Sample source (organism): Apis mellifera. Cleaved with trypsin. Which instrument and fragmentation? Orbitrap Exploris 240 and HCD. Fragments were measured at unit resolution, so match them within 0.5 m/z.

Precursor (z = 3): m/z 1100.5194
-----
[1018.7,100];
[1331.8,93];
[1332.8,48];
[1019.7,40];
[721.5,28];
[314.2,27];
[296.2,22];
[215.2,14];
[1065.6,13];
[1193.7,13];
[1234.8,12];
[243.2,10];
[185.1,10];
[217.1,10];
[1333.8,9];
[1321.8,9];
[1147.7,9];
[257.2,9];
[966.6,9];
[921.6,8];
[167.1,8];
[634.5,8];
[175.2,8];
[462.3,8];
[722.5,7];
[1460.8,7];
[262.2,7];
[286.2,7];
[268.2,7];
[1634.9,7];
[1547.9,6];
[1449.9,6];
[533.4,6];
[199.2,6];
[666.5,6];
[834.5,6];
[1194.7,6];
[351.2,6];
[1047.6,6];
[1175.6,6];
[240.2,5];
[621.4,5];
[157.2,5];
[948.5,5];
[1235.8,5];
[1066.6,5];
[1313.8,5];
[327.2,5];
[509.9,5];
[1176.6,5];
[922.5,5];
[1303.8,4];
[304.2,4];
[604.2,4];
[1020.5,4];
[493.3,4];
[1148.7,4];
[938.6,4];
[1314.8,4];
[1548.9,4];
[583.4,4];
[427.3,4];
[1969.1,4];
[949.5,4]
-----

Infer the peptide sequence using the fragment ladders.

Given a precursor m/z of 1100.5194 and a charge of 3+, the neutral mass equals 3298.536 Da.

y ladder (C-terminus first), start = water + proton (19.018):
y1 175.2: +156.2 = R
y2 262.2: +87.0 = S
y4 462.3: +200.1 = maybe A + E, or C + P, or L/I + S, or T + V; order not shown
y5 533.4: +71.1 = A
y6 634.5: +101.1 = T
y7 721.5: +87.0 = S
y8 834.5: +113.0 = L/I
y9 921.6: +87.1 = S
y10 1018.7: +97.1 = P
y11 1147.7: +129.0 = E
y12 1234.8: +87.1 = S
y13 1331.8: +97.0 = P
y14 1460.8: +129.0 = E
y15 1547.9: +87.1 = S
y16 1634.9: +87.0 = S
Taking the last y ion from MH+ leaves 1664.6 = a gap of unknown composition

Starting from a proton (1.007), the b series reads from the N-terminus:
b2 243.2: +242.2 = maybe E + L/I, or K/Q + N; order not shown
b3 314.2: +71.0 = A
b? 966.6: +652.4 = a gap of unknown composition
b? 1065.6: +99.0 = V
b? 1193.7: +128.1 = K/Q
b? 1321.8: +128.1 = K/Q
b? 1449.9: +128.1 = K/Q
b? 1969.1: +519.2 = a gap of unknown composition

b 1449.9 plus y 1634.9 differs from the neutral mass plus two protons by 215.8 = maybe C + L/I, or D + T, or E + S; order not shown

Result: [242.2 Da]A[652.4 Da]V(K/Q)(K/Q)(K/Q)[215.8 Da]SSEPSEPSLSTA[200.1 Da]SR, incomplete where a mass is shown. Mass does not tell L from I, so L stands for either.

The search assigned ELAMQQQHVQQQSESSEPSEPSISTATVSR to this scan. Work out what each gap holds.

- EL: calculated 242.127, observed 242.2
- MQQQH: calculated 652.275, observed 652.4
- SE: calculated 216.075, observed 215.8
- TV: calculated 200.116, observed 200.1
Total: 3298.537 Da calculated, 3298.536 Da from the precursor.

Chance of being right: 99%
Peak identities: y1-H2O = 157.2, y1 = 175.2, a2 = 215.2, b2 = 243.2, y2 = 262.2, a3 = 286.2, b3-H2O = 296.2, b3 = 314.2, b6(2+) = 351.2, b4-H2O = 427.3, y4 = 462.3, y10(2+) = 509.9, y5 = 533.4, y6 = 634.5, y13(2+) = 666.5, y7 = 721.5, y7 isotope = 722.5, y8 = 834.5, y9 = 921.6, y9 isotope = 922.5, a8 = 938.6, b8-H2O = 948.5, b8 = 966.6, y10 = 1018.7, y10 isotope = 1019.7, b9-H2O = 1047.6, b9 = 1065.6, b9 isotope = 1066.6, y11 = 1147.7, y11 isotope = 1148.7, b10-H2O = 1175.6, b10 = 1193.7, b10 isotope = 1194.7, y12 = 1234.8, y12 isotope = 1235.8, b11-H2O = 1303.8, y13-H2O = 1313.8, b11 = 1321.8, y13 = 1331.8, y13 isotope = 1332.8, b12 = 1449.9, y14 = 1460.8, y15 = 1547.9, y15 isotope = 1548.9, y16 = 1634.9, b17 = 1969.1